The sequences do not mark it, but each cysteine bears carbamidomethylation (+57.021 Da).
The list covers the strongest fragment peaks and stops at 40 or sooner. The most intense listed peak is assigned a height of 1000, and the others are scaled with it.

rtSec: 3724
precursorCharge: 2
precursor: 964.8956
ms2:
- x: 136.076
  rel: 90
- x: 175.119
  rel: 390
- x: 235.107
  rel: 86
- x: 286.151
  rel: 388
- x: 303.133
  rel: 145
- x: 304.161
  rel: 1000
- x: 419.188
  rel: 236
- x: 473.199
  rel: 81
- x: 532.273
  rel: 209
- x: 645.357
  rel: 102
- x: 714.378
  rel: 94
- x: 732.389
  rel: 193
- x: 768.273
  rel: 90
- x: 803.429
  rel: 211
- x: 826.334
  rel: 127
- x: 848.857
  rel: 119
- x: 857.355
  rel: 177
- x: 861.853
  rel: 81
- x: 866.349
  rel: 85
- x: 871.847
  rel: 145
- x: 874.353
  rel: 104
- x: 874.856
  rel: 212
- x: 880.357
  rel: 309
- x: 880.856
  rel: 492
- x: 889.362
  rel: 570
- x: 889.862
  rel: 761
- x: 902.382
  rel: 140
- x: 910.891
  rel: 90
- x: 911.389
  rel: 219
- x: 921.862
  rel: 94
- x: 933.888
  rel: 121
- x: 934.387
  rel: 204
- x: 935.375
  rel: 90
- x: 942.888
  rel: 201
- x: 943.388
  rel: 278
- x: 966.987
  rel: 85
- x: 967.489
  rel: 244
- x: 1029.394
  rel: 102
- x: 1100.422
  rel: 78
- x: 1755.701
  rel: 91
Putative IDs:
#1 YATYAM[Oxidation]LAGDASILDER and an iron(III) ion in place of three protons (+52.911 Da), position not fixed by the fragments (0.90)
Protein match: Allophycocyanin beta chain (apcB, Q01952) | Position in protein: 91-107 | Taxon: Synechocystis sp.
Labelled peaks:
175.119 y1
304.161 y2
419.188 y3
532.273 y4
645.357 y5
732.389 y6
803.429 y7
235.107 b2
286.151 y2-H2O
714.378 y6-H2O
874.856 y16-NH3^2
136.076 imm. Y

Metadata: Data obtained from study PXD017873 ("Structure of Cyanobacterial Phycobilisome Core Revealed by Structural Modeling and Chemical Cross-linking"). The sample was sourced from Synechocystis sp. PCC 6803 substr. GT-S. Sample conditions: treatment: BS3 chemical cross-linking. Protein digestion was performed with trypsin. The mass spectrometer was Q Exactive HF.